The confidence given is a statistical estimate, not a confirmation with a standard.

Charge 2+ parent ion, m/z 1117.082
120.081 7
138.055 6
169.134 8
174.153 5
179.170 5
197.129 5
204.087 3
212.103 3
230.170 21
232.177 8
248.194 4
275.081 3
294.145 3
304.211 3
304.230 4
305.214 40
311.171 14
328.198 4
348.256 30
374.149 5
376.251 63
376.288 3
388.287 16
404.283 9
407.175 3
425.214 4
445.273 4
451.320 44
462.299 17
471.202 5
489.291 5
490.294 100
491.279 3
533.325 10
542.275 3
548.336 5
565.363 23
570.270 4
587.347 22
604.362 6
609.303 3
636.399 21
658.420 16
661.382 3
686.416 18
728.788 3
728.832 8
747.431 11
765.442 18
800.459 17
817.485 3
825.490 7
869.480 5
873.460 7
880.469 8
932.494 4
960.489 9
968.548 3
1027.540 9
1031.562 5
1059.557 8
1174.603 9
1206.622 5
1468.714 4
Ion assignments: {"y1 +K(+304.21)": 451.320, "y2 +N": 565.363, "y3 +A": 636.399, "y4 +E": 765.442, "y5 +D": 880.469, "y6 +F": 1027.540, "y7 +F": 1174.603, "b1 +(+304.21)-A": 376.251, "b2 +N": 490.294, "b3 +P": 587.347, "b4 +V": 686.416, "b5 +N": 800.459, "b6 +C(+57.02)": 960.489, "b7 +V": 1059.557, "b8 +F": 1206.622, "b10 +FD": 1468.714, "y2-NH3": 548.336, "y4-H2O": 747.431, "a1": 348.256, "a2": 462.299, "a4": 658.420, "a6": 932.494, "a7": 1031.562, "int. PV-CO": 169.134, "int. PV": 197.129, "int. NP": 212.103, "int. NC(+57.02)": 275.081, "int. NPV": 311.171, "int. VNC(+57.02)": 374.149, "int. C(+57.02)VF": 407.175, "int. NPVN": 425.214, "int. PVNC(+57.02)": 471.202, "int. PVNC(+57.02)V": 570.270, "imm. F": 120.081, "cleaved tag": 305.214}
Proposed peptide: (+304.21)-ANPVNC(+57.02)VFFDEANK(+304.21)
Estimated confidence: 99%
Other candidates: -
Chemical formula: C87[13C]14H155N21[15N]4O29S
Matched intensity: 77%
Backbone bonds with an ion: 13 of 13
Protein: Regulator of MON1-CCZ1 complex (Rmc1, Q5PPI8)
Taxon: Rattus norvegicus

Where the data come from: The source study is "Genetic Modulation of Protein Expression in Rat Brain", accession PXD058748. The sample is from Rattus norvegicus. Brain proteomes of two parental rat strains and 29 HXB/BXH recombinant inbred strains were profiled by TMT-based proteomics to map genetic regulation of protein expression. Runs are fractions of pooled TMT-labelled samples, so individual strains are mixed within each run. Sample details: material: whole brain. For digestion, trypsin was used. Fragmentation by HCD; spectra measured on Orbitrap Fusion.